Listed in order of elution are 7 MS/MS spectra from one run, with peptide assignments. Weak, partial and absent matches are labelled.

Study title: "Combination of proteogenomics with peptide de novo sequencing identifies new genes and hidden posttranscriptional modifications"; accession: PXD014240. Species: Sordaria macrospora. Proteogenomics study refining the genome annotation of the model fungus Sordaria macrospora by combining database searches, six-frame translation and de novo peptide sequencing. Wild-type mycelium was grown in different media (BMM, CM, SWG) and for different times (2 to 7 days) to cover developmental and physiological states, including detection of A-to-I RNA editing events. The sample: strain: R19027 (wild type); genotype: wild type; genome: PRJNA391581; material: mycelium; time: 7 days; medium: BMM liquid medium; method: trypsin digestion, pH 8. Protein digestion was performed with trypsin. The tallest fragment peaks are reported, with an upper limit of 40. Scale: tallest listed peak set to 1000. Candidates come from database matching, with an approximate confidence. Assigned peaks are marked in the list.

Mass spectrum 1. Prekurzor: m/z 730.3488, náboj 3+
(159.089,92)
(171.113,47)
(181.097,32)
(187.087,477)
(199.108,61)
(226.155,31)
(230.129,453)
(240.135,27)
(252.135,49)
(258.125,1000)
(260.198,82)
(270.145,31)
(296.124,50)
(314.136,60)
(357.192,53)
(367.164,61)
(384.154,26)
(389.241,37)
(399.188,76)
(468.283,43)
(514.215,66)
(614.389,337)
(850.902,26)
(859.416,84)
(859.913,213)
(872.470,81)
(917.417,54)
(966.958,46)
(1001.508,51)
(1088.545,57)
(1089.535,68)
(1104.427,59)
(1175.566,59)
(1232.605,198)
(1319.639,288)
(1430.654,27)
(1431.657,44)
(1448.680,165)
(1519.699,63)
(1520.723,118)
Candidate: none found

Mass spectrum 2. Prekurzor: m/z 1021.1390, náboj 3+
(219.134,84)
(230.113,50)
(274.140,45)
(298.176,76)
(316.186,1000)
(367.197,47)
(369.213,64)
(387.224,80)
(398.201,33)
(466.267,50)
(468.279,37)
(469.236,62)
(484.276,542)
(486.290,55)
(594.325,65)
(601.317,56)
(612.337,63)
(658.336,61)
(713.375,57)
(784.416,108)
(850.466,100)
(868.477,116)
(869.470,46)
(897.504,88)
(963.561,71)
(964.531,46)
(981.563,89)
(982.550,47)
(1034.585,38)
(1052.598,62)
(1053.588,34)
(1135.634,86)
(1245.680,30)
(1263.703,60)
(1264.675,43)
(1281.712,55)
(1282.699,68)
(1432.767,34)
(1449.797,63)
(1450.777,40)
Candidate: none found

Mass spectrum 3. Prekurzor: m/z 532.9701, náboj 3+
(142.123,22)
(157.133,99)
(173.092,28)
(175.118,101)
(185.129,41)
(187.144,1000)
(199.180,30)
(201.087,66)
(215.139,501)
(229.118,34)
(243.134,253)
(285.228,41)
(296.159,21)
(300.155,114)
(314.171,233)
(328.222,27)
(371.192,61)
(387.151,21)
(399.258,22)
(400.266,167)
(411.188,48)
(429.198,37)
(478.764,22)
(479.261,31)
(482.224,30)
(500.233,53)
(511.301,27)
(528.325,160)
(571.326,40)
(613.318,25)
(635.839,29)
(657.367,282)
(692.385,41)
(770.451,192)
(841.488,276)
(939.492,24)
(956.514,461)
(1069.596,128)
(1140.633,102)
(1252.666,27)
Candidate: no reliable match

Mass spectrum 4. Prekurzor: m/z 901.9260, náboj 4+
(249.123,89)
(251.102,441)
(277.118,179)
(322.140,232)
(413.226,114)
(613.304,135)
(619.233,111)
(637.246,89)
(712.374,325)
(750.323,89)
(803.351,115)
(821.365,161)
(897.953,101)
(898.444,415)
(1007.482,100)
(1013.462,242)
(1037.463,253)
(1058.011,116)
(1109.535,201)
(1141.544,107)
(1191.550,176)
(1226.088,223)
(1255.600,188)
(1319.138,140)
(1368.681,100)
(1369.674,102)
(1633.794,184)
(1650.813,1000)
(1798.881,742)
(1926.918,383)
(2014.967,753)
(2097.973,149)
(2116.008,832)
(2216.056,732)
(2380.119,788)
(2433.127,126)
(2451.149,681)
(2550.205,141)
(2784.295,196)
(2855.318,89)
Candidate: unidentified
Several fragments fit a peptide of similar m/z: SYAEGELAFSVAYTTSEFPANLNKDADVAEHTR/4 at m/z 901.68, with b2 at 251.102; b3 at 322.140; y3 at 413.226; y5 at 613.304; b6 at 637.246; y6 at 712.374; b8 at 821.365; y9 at 1013.462; y11 at 1255.600; y12 at 1368.681; y15 at 1650.813; y17 at 1926.918; y20 at 2216.056

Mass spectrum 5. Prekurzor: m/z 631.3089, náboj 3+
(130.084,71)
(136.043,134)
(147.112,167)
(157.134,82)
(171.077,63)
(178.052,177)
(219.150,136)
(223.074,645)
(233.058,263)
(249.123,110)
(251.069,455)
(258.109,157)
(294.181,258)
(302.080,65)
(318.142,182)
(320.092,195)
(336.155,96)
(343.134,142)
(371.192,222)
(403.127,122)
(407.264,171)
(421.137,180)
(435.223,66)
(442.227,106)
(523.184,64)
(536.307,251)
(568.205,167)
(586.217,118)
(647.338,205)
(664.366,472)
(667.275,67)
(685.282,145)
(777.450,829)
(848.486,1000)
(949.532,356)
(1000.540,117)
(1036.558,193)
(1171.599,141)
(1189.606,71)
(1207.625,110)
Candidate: none found

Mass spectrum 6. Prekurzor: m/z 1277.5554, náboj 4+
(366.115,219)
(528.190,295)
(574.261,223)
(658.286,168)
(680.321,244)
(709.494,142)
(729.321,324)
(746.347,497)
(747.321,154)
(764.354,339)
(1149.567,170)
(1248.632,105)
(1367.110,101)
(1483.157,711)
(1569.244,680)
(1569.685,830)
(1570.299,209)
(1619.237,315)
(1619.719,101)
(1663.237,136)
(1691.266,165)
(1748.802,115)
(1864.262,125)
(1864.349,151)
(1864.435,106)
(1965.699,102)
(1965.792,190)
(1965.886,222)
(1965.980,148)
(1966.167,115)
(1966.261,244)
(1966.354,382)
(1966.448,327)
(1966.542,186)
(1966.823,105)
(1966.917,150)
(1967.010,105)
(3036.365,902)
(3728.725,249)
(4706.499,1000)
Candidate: no confident match

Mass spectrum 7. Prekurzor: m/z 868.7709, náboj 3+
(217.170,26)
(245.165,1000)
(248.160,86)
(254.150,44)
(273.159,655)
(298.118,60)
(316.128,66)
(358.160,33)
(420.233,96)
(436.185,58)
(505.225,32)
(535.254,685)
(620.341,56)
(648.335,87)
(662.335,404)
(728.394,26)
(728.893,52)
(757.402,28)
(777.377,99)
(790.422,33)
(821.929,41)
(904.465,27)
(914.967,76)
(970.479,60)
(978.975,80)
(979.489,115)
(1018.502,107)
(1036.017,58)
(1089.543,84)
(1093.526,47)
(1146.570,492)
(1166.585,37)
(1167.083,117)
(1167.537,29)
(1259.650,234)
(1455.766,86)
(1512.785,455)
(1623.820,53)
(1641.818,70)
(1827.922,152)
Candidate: none found